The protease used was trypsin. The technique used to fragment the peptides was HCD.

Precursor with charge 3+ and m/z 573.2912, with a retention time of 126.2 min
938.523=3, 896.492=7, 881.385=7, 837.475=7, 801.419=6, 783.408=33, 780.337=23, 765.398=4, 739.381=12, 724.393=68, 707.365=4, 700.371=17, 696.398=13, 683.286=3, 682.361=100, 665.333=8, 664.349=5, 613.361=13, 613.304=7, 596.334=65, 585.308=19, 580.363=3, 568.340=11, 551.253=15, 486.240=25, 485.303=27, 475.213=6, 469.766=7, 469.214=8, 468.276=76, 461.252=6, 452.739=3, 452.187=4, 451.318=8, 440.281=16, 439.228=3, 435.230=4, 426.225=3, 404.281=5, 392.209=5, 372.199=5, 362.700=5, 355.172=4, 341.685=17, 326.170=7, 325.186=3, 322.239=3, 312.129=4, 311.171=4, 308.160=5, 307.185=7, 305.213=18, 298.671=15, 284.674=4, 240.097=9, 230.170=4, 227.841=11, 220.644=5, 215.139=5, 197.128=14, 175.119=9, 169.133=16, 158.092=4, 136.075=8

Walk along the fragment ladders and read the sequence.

Precursor m/z = 573.2912, charge = 3+, neutral mass = 1716.852 Da.

y ladder as read from the C-terminus, with water plus a proton (19.018) as the base:
y1 175.119: +156.101 = R
y? 683.286: +508.167 = an unread stretch
y? 780.337: +97.051 = P
y? 881.385: +101.048 = T
From the last y ion up to MH+: 836.47 = an unread stretch

b ladder from the N-terminus, baseline proton = 1.007:
b1 468.276: +467.269 = Y with the terminal +304.21
b2 596.334: +128.058 = Q
b3 724.393: +128.059 = Q
b4 837.475: +113.082 = L/I
b5 938.523: +101.048 = T

These steps get as far as [TMTpro]-YQQLTP<gap 508.167>R, leaving the gaps open. Leu and Ile weigh the same, so both are written L.

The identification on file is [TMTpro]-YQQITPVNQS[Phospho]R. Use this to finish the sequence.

508.167 = VNQS[Phospho] (calculated 508.168)
The peptide's calculated mass is 1716.852 Da.

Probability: 99%
Labelled peaks: 682.361 [y6-H3PO4], 468.276 [b1], 724.393 [b3], 596.334 [b2], 783.408 [y7-H3PO4], 486.240 [y4-H3PO4], 780.337 [y6], 585.308 [y5-H3PO4], 305.213 [cleaved tag], 341.685 [y6-H3PO4^2+], 440.281 [a1], 169.133 [internal-PV-CO], 197.128 [internal-PV], 696.398 [a3], 568.340 [a2], 175.119 [y1], 136.075 [imm Y], 837.475 [b4], 881.385 [y7], 896.492 [y8-H3PO4], 392.209 [y7-H3PO4^2+], 372.199 [y3-H3PO4], 215.139 [internal-IT], 311.171 [internal-PVN], 707.365 [b3-NH3], 158.092 [y1-NH3], 439.228 [internal-PVNQ], 938.523 [b5], 683.286 [y5]